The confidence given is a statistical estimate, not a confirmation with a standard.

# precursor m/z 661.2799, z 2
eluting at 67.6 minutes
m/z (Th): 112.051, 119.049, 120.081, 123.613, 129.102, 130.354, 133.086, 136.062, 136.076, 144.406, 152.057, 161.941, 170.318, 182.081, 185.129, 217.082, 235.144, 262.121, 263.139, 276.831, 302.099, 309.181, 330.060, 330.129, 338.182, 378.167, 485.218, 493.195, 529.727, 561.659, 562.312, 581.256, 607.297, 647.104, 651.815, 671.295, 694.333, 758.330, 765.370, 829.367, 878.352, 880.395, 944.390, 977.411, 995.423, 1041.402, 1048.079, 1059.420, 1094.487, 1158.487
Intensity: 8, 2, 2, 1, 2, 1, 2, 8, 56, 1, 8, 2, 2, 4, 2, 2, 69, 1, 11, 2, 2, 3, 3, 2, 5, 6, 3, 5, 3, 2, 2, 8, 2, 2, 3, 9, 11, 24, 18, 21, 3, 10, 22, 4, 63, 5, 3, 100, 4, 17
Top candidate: YVDDASWM(+15.99)RY 99%
Theoretical neutral mass: 1320.5445 Da
Error: +0.6 ppm
Protein: General transcription factor 3C polypeptide 1 (GTF3C1, Q12789)
Species: Homo sapiens
Precursor neutral mass: 1320.545 Da
Residues whose order the peaks leave open: none
Ions assigned:
ion	m/z
y1	182.08
y2	338.18
y3	485.22
y4	671.30
y5	758.33
y6	829.37
y7	944.39
y8	1059.42
y9	1158.49
b2	263.14
b3	378.17
b4	493.20
y4-64	607.30
y5-64	694.33
y6-64	765.37
y7-64	880.40
y8-64	995.42
y8-18	1041.40
y9-64	1094.49
a2	235.14
internal-DDA	302.10
internal-VDD	330.13
imm. Y	136.08

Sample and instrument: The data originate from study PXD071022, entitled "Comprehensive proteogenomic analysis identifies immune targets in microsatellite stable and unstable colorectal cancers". The analysed material came from Homo sapiens. Sample details: material: primary tumor tissue (rectum); clinical group: rectum adenocarcinoma; extract: HLA class I peptides (W6/32 immunoprecipitation). The experiment did not involve protease digestion of the sample. Acquisition instrument: Orbitrap Ascend.